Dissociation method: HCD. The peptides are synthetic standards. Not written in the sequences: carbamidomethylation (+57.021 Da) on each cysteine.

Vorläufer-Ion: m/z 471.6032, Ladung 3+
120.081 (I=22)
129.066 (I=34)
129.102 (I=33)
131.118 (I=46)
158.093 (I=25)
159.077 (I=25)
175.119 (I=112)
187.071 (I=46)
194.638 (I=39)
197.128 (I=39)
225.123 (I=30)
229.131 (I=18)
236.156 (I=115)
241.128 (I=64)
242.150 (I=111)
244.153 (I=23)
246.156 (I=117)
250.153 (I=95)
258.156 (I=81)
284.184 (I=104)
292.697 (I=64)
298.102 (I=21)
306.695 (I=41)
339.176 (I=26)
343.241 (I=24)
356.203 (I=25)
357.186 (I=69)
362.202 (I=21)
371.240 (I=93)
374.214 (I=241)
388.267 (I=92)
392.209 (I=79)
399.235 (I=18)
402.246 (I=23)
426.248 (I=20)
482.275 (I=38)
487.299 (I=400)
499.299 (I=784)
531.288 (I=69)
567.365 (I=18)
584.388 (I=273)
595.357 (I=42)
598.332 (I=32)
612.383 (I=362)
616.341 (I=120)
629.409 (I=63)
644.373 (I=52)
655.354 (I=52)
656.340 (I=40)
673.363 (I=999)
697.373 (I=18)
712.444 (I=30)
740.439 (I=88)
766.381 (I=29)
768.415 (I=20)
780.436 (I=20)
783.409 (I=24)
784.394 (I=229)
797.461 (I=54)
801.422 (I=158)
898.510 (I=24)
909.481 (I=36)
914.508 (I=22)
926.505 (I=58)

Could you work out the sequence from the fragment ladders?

In neutral form, the 3+ precursor at m/z 471.6032 has a mass of 1411.788 Da.

In the y series, reading runs from the C-terminus and begins at water plus a proton (19.018):
y1 175.119: +156.101 = R
y2 246.156: +71.037 = A
y3 374.214: +128.058 = Q
y4 487.299: +113.085 = L/I
y5 616.341: +129.042 = E
y6 673.363: +57.022 = G
y7 801.422: +128.059 = Q
y8 914.508: +113.086 = L/I
From the end of the y ladder to the whole peptide (MH+): 498.29 = a gap, left open

From the N-terminus, the b series, with one proton (1.007) as its origin:
b2 258.156: +257.149 = a gap consistent with E + K, or R + T
b3 371.240: +113.084 = L/I
b4 499.299: +128.059 = Q
b5 612.383: +113.084 = L/I
b6 740.439: +128.056 = Q
b7 797.461: +57.022 = G
b8 926.505: +129.044 = E

These steps get as far as [gap 257.149]LQLQGELQAR, leaving the gaps open. L stands for leucine or isoleucine, which have the same mass.

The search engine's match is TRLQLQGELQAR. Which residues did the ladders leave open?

Gap 257.149 -> TR (257.149)
Its calculated mass is 1411.790 Da, and the precursor gives 1411.788.

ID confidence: 0.99
Annotation: 158.09 y1-NH3; 159.08 int(GE-CO); 175.12 y1; 187.07 int(GE); 229.13 y2-NH3; 241.13 b2-NH3; 242.15 int(LQ); 244.15 y4²⁺; 246.16 y2; 250.15 b4²⁺; 258.16 b2; 306.70 b5²⁺; 343.24 a3; 357.19 y3-NH3; 371.24 b3; 374.21 y3; 392.21 y7-H2O²⁺; 399.24 b7²⁺; 482.28 b4-NH3; 487.30 y4; 499.30 b4; 584.39 a5; 595.36 b5-NH3; 598.33 y5-H2O; 612.38 b5; 616.34 y5; 655.35 y6-H2O; 656.34 y6-NH3; 673.36 y6; 712.44 a6; 740.44 b6; 780.44 b7-NH3; 783.41 y7-H2O; 784.39 y7-NH3; 797.46 b7; 801.42 y7; 898.51 a8; 909.48 b8-NH3; 914.51 y8; 926.51 b8
Another precursor seems to contribute: AQRVQNALENLR, 3+, precursor 471.26. Ions: 356.20 b3; 402.25 y3; 531.29 y4; 644.37 y5; 697.37 b6; 768.42 b7